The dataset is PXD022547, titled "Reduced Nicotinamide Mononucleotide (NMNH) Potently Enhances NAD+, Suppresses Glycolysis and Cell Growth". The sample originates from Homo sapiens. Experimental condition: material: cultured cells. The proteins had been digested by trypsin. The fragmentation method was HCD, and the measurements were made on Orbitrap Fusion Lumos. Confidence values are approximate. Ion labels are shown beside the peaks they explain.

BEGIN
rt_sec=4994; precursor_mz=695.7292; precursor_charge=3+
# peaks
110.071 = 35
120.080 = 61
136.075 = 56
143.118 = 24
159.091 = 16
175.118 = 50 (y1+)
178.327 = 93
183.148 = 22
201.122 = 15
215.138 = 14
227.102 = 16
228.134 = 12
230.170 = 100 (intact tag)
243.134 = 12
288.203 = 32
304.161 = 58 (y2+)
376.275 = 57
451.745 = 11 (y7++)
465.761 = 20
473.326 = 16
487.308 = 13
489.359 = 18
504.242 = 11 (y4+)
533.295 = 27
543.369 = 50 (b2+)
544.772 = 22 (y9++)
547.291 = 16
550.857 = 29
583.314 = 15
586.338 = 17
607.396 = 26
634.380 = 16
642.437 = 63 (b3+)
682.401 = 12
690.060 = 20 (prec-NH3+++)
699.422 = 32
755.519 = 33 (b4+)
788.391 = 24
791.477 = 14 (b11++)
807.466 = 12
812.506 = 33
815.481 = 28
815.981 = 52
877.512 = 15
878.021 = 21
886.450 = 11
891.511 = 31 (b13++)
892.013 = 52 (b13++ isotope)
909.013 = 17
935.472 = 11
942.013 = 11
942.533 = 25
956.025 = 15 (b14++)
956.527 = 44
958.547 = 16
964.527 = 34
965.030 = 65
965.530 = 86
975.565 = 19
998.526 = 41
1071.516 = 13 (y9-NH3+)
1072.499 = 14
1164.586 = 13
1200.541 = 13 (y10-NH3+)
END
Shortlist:
1. (tmt)-K(lac)LVILEGELERAEER, probability 75%
Precursor neutral mass: 2084.166 Da